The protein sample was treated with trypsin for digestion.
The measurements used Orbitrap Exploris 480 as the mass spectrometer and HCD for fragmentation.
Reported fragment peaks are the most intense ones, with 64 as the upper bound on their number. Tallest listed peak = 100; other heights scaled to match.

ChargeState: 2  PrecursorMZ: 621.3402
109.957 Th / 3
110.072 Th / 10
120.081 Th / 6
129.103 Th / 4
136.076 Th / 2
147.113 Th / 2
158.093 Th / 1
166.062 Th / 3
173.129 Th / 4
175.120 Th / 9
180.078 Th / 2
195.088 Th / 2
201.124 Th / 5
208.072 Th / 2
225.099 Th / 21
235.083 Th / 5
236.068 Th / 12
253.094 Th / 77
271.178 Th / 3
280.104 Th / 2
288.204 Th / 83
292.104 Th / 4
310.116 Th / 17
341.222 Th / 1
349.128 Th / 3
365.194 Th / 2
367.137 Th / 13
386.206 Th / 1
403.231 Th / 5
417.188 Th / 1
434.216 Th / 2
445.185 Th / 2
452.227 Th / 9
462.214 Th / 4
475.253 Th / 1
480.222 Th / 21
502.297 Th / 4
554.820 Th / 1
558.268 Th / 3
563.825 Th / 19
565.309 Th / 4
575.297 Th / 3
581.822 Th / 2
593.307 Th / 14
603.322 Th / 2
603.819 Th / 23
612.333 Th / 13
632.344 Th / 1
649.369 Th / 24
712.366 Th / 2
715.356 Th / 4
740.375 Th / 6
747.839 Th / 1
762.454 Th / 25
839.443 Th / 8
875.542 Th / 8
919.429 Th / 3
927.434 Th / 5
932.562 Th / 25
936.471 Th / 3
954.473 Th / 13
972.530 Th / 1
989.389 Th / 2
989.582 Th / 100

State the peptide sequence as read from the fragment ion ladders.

From precursor m/z 621.3402 and charge 2+, the neutral mass comes to 1240.666 Da.

Start at 19.018 (water plus a proton) and follow the y series from the C-terminus:
y1 175.120: +156.102 = R
y2 288.204: +113.084 = L/I
y3 403.231: +115.027 = D
y4 502.297: +99.066 = V
y5 649.369: +147.072 = F
y6 762.454: +113.085 = L/I
y7 875.542: +113.088 = L/I
y8 932.562: +57.020 = G
y9 989.582: +57.020 = G
Remainder from the last y ion to MH+: 252.09 = perhaps D + H (order unknown)

Reading from the N-terminal end, the b series starts at a proton (1.007):
b2 253.094: +252.087 = perhaps D + H (order unknown)
b3 310.116: +57.022 = G
b4 367.137: +57.021 = G
b5 480.222: +113.085 = L/I
b6 593.307: +113.085 = L/I
b7 740.375: +147.068 = F
b8 839.443: +99.068 = V
b9 954.473: +115.030 = D
End of the b ladder to MH+ - H2O: 269.19 = perhaps L/I + R (order unknown)

From these steps alone: [gap 252.087]GGLLFVDLR. Leu and Ile weigh the same, so both are written L.

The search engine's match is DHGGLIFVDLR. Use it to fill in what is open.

DH accounts for the 252.087 gap (calc. 252.086).
Whole peptide: calculated 1240.656 Da, measured 1240.666.

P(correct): 99%
Assignments: 175.120 is y1 | 288.204 is y2 | 403.231 is y3 | 502.297 is y4 | 649.369 is y5 | 762.454 is y6 | 875.542 is y7 | 932.562 is y8 | 989.582 is y9 | 563.825 is y10 2+ | 253.094 is b2 | 310.116 is b3 | 367.137 is b4 | 480.222 is b5 | 593.307 is b6 | 740.375 is b7 | 839.443 is b8 | 954.473 is b9 | 158.093 is y1-NH3 | 271.178 is y2-NH3 | 386.206 is y3-NH3 | 632.344 is y5-NH3 | 554.820 is y10-H2O 2+ | 235.083 is b2-H2O | 292.104 is b3-H2O | 349.128 is b4-H2O | 462.214 is b5-H2O | 575.297 is b6-H2O | 225.099 is a2 | 452.227 is a5 | 565.309 is a6 | 612.333 is parent-H2O 2+ | 195.088 is internal HG | 341.222 is internal GGLI | 365.194 is internal HGGL | 110.072 is imm. H | 120.081 is imm. F